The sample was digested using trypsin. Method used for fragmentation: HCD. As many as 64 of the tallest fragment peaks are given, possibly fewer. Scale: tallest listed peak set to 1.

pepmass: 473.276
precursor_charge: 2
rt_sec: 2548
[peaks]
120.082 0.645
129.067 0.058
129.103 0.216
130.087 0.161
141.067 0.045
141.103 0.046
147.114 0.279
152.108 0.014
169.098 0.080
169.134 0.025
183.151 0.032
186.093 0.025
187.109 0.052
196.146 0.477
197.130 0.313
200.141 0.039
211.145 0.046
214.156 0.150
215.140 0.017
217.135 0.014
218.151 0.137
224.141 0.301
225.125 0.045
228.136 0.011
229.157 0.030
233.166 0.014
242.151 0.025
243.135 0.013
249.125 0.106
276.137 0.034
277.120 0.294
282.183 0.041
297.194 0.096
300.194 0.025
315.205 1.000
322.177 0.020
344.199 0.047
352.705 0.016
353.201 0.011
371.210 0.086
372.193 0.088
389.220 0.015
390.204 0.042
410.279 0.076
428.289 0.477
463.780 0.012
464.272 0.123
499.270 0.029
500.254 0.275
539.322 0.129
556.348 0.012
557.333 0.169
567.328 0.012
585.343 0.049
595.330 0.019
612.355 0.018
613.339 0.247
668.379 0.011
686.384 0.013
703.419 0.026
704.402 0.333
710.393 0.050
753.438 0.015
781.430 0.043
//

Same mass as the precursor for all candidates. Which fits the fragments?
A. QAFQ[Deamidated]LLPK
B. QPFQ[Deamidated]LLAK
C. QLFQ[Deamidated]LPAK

C

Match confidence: 99%
Assignments: 147.114 y1; 218.151 y2; 315.205 y3; 428.289 y4; 557.333 y5; 704.402 y6; 352.705 y6++; 242.151 b2; 389.220 b3; 129.103 y1-H2O; 130.087 y1-NH3; 200.141 y2-H2O; 297.194 y3-H2O; 410.279 y4-H2O; 224.141 b2-H2O; 225.125 b2-NH3; 371.210 b3-H2O; 372.193 b3-NH3; 500.254 b4-H2O; 613.339 b5-H2O; 710.393 b6-H2O; 781.430 b7-H2O; 214.156 a2; 464.272 prec-H2O++; 141.103 int PA-CO; 169.098 int PA; 183.151 int LP-CO; 211.145 int LP; 215.140 int Q[Deamidated]L-CO; 243.135 int Q[Deamidated]L; 249.125 int FQ[Deamidated]-CO; 277.120 int FQ[Deamidated]; 282.183 int LPA; 390.204 int LFQ[Deamidated]; 120.082 imm F